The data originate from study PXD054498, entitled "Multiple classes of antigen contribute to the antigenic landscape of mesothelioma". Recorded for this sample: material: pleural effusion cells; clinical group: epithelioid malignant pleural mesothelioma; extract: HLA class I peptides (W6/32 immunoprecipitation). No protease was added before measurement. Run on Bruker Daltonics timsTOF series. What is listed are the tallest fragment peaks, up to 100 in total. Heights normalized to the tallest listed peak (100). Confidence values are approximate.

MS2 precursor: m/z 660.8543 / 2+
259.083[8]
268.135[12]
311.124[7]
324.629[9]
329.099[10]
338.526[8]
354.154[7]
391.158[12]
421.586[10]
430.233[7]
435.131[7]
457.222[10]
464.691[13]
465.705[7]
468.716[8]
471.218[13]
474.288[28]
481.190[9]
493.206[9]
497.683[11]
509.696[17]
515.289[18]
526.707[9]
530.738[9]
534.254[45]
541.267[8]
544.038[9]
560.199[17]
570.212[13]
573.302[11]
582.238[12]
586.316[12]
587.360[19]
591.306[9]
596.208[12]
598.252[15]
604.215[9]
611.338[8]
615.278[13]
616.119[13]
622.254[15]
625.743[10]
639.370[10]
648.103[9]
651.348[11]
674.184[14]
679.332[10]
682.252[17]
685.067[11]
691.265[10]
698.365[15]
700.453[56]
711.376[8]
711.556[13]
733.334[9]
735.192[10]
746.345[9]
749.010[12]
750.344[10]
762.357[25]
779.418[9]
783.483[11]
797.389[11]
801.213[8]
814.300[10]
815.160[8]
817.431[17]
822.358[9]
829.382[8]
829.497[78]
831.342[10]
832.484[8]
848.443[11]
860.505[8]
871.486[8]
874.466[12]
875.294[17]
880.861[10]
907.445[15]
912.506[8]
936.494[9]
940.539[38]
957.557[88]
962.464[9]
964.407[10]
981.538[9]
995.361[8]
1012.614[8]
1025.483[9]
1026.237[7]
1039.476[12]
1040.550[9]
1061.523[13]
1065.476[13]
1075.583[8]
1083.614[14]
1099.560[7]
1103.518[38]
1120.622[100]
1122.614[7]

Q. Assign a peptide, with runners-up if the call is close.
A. {"AEYQELLDVKL": "99%"}

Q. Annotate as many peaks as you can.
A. 474.288 [y4]; 534.254 [internal YQEL]; 587.360 [y5]; 604.215 [b5-NH3]; 700.453 [y6]; 829.497 [y7]; 940.539 [y8-NH3]; 957.557 [y8]; 962.464 [b8]; 1061.523 [b9]; 1120.622 [y9]

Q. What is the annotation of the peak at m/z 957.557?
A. It is y8 at m/z 957.557: the last 8 residues (QELLDVKL), charge 1+.

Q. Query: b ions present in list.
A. b8 and b9.

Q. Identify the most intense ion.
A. m/z 1120.622 is y9: the last 9 residues (YQELLDVKL), charge 1+.